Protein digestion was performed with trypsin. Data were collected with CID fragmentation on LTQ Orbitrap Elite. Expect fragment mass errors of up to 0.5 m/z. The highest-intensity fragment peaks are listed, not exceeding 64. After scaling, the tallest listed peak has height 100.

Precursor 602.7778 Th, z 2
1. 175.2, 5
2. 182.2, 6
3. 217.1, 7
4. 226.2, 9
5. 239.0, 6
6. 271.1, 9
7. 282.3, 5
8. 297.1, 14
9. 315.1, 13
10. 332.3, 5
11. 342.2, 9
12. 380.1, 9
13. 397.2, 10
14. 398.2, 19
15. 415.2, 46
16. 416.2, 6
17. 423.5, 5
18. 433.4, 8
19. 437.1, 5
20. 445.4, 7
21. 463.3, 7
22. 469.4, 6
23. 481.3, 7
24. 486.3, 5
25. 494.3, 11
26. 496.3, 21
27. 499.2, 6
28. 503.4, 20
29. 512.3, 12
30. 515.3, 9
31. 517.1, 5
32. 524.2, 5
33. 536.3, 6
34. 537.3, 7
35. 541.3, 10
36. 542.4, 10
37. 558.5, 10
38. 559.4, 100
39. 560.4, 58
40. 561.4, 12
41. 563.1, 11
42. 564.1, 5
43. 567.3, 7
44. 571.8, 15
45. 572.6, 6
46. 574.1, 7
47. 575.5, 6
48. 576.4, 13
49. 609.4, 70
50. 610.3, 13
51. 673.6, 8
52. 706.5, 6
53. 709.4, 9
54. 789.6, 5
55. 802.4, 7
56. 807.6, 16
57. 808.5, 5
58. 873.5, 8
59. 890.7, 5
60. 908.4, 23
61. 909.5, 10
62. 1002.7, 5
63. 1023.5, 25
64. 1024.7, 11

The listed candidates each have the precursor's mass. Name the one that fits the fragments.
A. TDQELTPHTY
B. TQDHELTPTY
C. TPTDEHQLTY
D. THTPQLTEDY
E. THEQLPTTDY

THEQLPTTDY (E). The matched b and y ions number 6 for A, 5 for B, 6 for C, 7 for D and 13 for E.

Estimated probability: 0.99
Matched peaks: b5 (609.4), b9 (1023.5), b8 (908.4), b4 (496.3), y3 (398.2), b7 (807.6), y2 (297.1), b5 M+1 (610.3), b9++ (512.3), b9 M+1 (1024.7), b8 M+1 (909.5), y6 (709.4), y4-H2O (481.3), b6 (706.5), y4 (499.2), y1 (182.2), b7 M+1 (808.5)